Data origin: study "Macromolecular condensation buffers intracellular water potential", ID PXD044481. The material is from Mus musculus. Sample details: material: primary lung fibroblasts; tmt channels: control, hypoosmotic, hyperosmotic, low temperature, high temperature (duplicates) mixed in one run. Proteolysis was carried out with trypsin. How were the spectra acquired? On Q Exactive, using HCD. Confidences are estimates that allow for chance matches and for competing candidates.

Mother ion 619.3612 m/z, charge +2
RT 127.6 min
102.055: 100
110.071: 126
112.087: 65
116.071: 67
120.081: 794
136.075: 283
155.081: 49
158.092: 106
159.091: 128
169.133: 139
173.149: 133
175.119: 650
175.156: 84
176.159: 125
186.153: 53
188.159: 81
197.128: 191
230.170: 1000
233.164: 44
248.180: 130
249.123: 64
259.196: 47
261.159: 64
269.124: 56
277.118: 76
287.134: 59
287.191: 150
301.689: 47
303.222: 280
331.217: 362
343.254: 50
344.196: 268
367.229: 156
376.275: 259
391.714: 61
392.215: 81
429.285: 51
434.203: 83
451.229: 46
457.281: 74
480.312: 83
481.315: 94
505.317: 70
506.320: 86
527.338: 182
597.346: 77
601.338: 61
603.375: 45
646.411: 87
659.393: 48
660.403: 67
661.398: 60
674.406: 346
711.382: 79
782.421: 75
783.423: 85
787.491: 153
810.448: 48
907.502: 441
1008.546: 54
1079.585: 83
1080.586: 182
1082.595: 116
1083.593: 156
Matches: {"[+229.1629]-TPVFIFER": "99%"}
Chemical formula: C57[13C]4H93N12[15N]O14
Calculated mass: 1236.7069 Da
Error: +0.7 ppm
Share of listed intensity explained: 55%
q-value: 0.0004
Species: Mus musculus
Precursor neutral mass: 1236.708 Da
Residues whose order the peaks leave open: F6-E7
Labelled peaks:
m/z 230.170: intact tag
m/z 120.081: F immonium
m/z 175.119: y1+
m/z 907.502: y7+
m/z 331.217: b1+
m/z 674.406: b4+
m/z 303.222: a1+
m/z 344.196: int. PVF
m/z 527.338: b3+
m/z 787.491: b5+
m/z 158.092: y1-NH3+
m/z 102.055: E immonium
m/z 646.411: a4+
m/z 434.203: y3-NH3+
m/z 711.382: y5+
m/z 457.281: int. PVFI
m/z 112.087: R-NH3 immonium
m/z 287.134: y2-NH3+
m/z 810.448: y6+
m/z 451.229: y3+